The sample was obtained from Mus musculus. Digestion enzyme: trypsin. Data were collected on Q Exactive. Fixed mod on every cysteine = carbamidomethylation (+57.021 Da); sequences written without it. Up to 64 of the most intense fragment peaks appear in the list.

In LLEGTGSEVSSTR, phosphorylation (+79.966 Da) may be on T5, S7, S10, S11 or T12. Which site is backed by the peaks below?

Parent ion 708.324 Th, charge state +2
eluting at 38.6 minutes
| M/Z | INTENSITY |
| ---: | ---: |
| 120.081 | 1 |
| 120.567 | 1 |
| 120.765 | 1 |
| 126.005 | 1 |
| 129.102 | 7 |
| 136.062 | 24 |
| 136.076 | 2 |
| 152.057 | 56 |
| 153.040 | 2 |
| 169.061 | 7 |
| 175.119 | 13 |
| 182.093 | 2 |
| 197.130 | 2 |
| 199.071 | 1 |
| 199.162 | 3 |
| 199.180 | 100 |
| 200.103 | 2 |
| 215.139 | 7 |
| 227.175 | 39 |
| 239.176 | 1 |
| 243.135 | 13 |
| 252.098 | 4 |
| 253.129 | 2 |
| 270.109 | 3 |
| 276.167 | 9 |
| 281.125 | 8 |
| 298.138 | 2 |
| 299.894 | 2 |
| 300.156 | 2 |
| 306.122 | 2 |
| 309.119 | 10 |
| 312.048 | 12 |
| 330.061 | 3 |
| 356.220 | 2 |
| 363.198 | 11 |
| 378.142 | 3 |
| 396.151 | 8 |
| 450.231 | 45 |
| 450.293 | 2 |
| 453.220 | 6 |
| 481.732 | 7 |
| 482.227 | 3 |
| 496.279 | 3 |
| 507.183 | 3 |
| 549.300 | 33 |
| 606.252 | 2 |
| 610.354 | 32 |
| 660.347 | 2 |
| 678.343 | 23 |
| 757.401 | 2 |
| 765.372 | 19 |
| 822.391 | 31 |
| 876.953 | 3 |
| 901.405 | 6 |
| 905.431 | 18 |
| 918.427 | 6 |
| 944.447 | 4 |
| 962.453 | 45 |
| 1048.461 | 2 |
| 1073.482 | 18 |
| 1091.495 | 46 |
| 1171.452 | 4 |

The site is T5, that is, LLEGT[+79.9663]GSEVSSTR. Ion evidence (y7 at 765.372 and y8 at 822.391) fits T5, not S7. There is a fit between y4 at 450.231, y5 at 549.300 and y8 at 822.391 and T5, and none between y4 at 450.231, y5 at 549.300 and y8 at 822.391 and S10. It is T5, and not S11, that fits y4 at 450.231, y5 at 549.300 and y8 at 822.391.

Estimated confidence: 0.99
Ion assignments: {"175.12": "y1", "276.17": "y2", "363.20": "y3", "450.23": "y4", "549.30": "y5", "678.34": "y6", "765.37": "y7", "822.39": "y8", "227.18": "b2", "356.22": "b3", "905.43": "y9-H3PO4", "453.22": "y9-H3PO4 2+", "962.45": "y10-H3PO4", "481.73": "y10-H3PO4 2+", "1091.50": "y11-H3PO4", "496.28": "b5-H3PO4", "199.18": "a2", "215.14": "internal LE-CO", "243.14": "internal LE", "300.16": "internal LEG"}